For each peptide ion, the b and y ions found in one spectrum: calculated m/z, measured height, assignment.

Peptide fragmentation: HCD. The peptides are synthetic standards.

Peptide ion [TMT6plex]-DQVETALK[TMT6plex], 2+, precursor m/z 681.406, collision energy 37
345.197 : 100 b1
376.276 : 90 y1
473.256 : 89 b2
489.360 : 47 y2
560.397 : 42 y3
572.324 : 53 b3
661.445 : 60 y4
701.367 : 73 b4
790.487 : 56 y5
802.414 : 48 b5
873.452 : 61 b6
889.556 : 28 y6
986.536 : 38 b7
1017.614 : 25 y7

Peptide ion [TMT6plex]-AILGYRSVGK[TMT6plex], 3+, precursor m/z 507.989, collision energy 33
266.686 : 7 y3++
301.207 : 23 b1
376.276 : 18 y1
414.291 : 29 b2
433.297 : 100 y2
452.284 : 64 b6++
495.800 : 13 b7++
498.295 : 19 y7++
527.375 : 30 b3
532.366 : 37 y3
545.335 : 5 b8++
554.837 : 18 y8++
584.397 : 47 b4
611.379 : 34 y9++
619.398 : 78 y4
747.460 : 16 b5

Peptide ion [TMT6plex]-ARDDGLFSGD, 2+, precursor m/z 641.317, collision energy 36
134.045 : 28 y1
191.066 : 53 y2
278.098 : 59 y3
301.207 : 9 b1
372.696 : 44 b5++
425.167 : 19 y4
429.238 : 62 b6++
502.772 : 100 b7++
546.288 : 78 b8++
572.335 : 19 b3
574.799 : 56 b9++
595.272 : 3 y6
687.362 : 44 b4
744.384 : 12 b5
857.468 : 44 b6
1004.536 : 22 b7
1091.568 : 3 b8

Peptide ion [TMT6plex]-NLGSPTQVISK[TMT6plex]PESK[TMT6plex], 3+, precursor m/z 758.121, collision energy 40
344.213 : 76 b1
376.276 : 17 y1
457.297 : 29 b2
463.308 : 36 y2
514.319 : 37 b3
523.834 : 8 y5++
567.350 : 12 y6++
592.350 : 8 y3
601.351 : 65 b4
623.892 : 8 y7++
673.426 : 3 y8++
689.403 : 100 y4
698.403 : 1 b5
737.456 : 2 y9++
787.980 : 1 y10++
792.480 : 5 b11++
799.451 : 12 b6
836.506 : 7 y11++
880.022 : 1 y12++
905.527 : 2 b13++
908.533 : 2 y13++
927.510 : 24 b7
965.075 : 1 y14++
1026.578 : 12 b8
1046.661 : 5 y5
1133.693 : 11 y6
1139.662 : 6 b9
1226.694 : 4 b10
1246.777 : 7 y7
1345.846 : 2 y8

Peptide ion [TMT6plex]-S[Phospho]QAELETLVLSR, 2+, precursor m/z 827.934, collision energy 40
175.119 : 100 y1
262.151 : 25 y2
375.235 : 26 y3
397.169 : 31 b1
474.303 : 30 y4
587.388 : 15 y5
596.264 : 10 b3
688.435 : 46 y6
725.307 : 29 b4
817.478 : 26 y7
838.391 : 14 b5
930.562 : 45 y8
1059.604 : 24 y9
1130.642 : 34 y10
1258.700 : 24 y11

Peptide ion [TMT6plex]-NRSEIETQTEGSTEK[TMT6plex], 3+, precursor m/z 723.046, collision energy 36
358.698 : 24 b4++
376.276 : 63 y1
479.761 : 57 b6++
505.318 : 30 y2
530.285 : 21 b7++
594.315 : 68 b8++
606.366 : 41 y3
644.838 : 48 b9++
693.398 : 34 y4
709.360 : 77 b10++
737.870 : 29 b11++
750.419 : 100 y5
781.386 : 15 b12++
879.462 : 41 y6
896.432 : 11 b14++
958.516 : 18 b6
980.510 : 35 y7

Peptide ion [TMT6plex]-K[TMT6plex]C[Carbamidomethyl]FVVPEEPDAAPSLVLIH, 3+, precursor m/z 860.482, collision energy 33
156.077 : 68 y1
269.161 : 23 y2
374.233 : 3 b2++
382.245 : 13 y3
389.745 : 1 y7++
447.767 : 22 b3++
481.313 : 5 y4
497.301 : 70 b4++
546.836 : 100 b5++
566.822 : 2 y11++
587.428 : 4 b1
594.397 : 2 y5
659.883 : 18 b7++
681.429 : 1 y6
724.405 : 62 b8++
744.391 : 3 y14++
747.459 : 1 b2
772.931 : 2 b9++
778.482 : 17 y7
830.444 : 26 b10++
849.519 : 3 y8
865.963 : 33 b11++
894.527 : 6 b3
901.482 : 70 b12++
920.556 : 3 y9
993.596 : 22 b4
1035.583 : 2 y10
1050.066 : 4 b15++
1092.664 : 42 b5
1099.600 : 5 b16++
1132.636 : 10 y11
1156.142 : 2 b17++
1318.759 : 2 b7
1447.802 : 6 b8
1487.774 : 5 y14
1801.956 : 1 b12

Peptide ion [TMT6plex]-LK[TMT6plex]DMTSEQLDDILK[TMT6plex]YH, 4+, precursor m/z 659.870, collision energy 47
156.077 : 100 y1
319.140 : 14 y2
338.703 : 2 y3++
343.254 : 9 b1
350.760 : 5 b2++
395.245 : 2 y4++
408.273 : 77 b3++
473.793 : 14 b4++
524.317 : 17 b5++
567.833 : 20 b6++
623.356 : 5 y8++
632.355 : 26 b7++
676.398 : 10 y3
687.385 : 2 y9++
696.384 : 13 b8++
700.512 : 2 b2
752.926 : 1 b9++
789.482 : 6 y4
810.439 : 3 b10++
815.539 : 6 b3
867.953 : 5 b11++
946.580 : 2 b4
1047.627 : 2 b5
1134.659 : 2 b6
1263.702 : 2 b7

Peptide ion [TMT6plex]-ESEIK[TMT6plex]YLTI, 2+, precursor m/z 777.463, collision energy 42
132.102 : 1 y1
233.150 : 5 y2
359.213 : 43 b1
446.245 : 22 b2
523.318 : 57 b5++
575.287 : 100 b3
604.850 : 47 b6++
661.392 : 18 b7++
688.371 : 43 b4
711.916 : 5 b8++
866.555 : 12 y5
979.639 : 3 y6
1045.629 : 2 b5
1108.682 : 1 y7
1195.714 : 3 y8

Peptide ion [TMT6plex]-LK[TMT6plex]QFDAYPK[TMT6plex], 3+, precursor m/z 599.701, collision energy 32
237.168 : 7 y2++
343.254 : 6 b1
350.760 : 8 b2++
376.276 : 8 y1
414.789 : 13 b3++
473.328 : 69 y2
488.323 : 11 b4++
545.837 : 100 b5++
581.355 : 35 b6++
636.392 : 10 y3
662.887 : 43 b7++
700.512 : 1 b2
707.429 : 32 y4
727.924 : 11 y8++
828.571 : 1 b3
969.524 : 5 y6
1090.666 : 6 b5
1097.583 : 3 y7
1161.703 : 6 b6
1324.767 : 9 b7

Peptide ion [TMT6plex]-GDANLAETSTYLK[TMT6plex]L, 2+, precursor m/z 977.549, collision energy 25
287.192 : 4 b1
402.219 : 41 b2
473.256 : 9 b3
489.360 : 27 y2
587.299 : 14 b4
602.444 : 12 y3
700.383 : 27 b5
765.507 : 9 y4
771.420 : 19 b6
866.555 : 8 y5
900.462 : 24 b7
912.001 : 100 b13++
953.587 : 11 y6
1001.510 : 8 b8
1054.635 : 18 y7
1088.542 : 3 b9
1183.677 : 11 y8
1254.714 : 13 y9
1352.653 : 5 b11
1465.737 : 6 b12
1481.841 : 2 y11
1552.878 : 9 y12

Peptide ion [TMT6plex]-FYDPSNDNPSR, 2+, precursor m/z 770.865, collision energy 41
175.119 : 18 y1
359.204 : 14 y3
377.239 : 23 b1
473.247 : 57 y4
540.302 : 12 b2
588.274 : 3 y5
655.329 : 73 b3
702.317 : 1 y6
752.382 : 1 b4
839.414 : 3 b5
886.401 : 100 y8
953.457 : 1 b6
1001.428 : 1 y9
1068.484 : 8 b7
1164.492 : 3 y10
1182.526 : 4 b8

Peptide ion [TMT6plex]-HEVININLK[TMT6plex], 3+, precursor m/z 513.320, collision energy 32
184.118 : 1 b1++
248.639 : 17 b2++
298.174 : 40 b3++
354.716 : 27 b4++
367.229 : 16 b1
376.276 : 78 y1
411.737 : 79 b5++
468.279 : 20 b6++
489.360 : 61 y2
496.272 : 56 b2
525.301 : 3 b7++
581.843 : 1 b8++
586.366 : 22 y8++
595.340 : 96 b3
603.403 : 100 y3
708.424 : 36 b4
716.487 : 20 y4
822.467 : 67 b5
830.530 : 16 y5
935.551 : 6 b6
1049.594 : 3 b7

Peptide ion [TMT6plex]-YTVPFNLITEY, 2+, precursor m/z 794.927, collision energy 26
182.081 : 3 y1
311.124 : 5 y2
393.234 : 2 b1
412.171 : 17 y3
494.281 : 5 b2
525.255 : 3 y4
593.350 : 85 b3
638.340 : 1 y5
837.471 : 21 b5
951.514 : 100 b6
996.504 : 6 y8
1064.598 : 79 b7
1177.682 : 65 b8
1278.729 : 17 b9